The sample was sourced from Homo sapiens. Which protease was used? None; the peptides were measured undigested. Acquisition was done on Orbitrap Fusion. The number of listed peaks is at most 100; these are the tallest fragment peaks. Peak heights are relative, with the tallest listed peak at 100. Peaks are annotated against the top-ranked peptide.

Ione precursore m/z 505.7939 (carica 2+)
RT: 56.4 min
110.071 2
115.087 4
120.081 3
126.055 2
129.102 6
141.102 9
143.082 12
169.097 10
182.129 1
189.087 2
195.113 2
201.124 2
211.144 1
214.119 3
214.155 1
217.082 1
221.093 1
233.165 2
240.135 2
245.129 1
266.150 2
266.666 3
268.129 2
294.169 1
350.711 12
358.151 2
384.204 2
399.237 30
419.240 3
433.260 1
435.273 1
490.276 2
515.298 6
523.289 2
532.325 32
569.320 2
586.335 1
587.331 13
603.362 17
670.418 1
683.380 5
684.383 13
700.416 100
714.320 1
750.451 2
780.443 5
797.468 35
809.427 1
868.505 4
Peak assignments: 435.273 [y3] | 532.325 [y4] | 603.362 [y5] | 700.416 [y6] | 350.711 [y6++] | 797.468 [y7] | 399.237 [y7++] | 868.505 [y8] | 143.082 [b2] | 214.119 [b3] | 515.298 [y4-NH3] | 586.335 [y5-NH3] | 780.443 [y7-NH3] | 115.087 [a2] | 141.102 [int(AP-CO)] | 169.097 [int(AP)] | 195.113 [int(PP)] | 240.135 [int(AAP)] | 245.129 [int(PF)] | 266.150 [int(APP)] | 569.320 [int(PAPFR)] | 120.081 [imm F]
Candidate sequences:
- AAAPPAPFRL (99%)
PTMs: none
Molecular formula: C48H75N13O11
Share of listed intensity explained: 80%
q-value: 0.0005
Protein: Tumor necrosis factor receptor superfamily member 12A (TNFRSF12A, Q9NP84)
Residues: 68-77
Species: Homo sapiens
Precursor neutral mass: 1009.573 Da
Order not shown by the fragments: F8-L10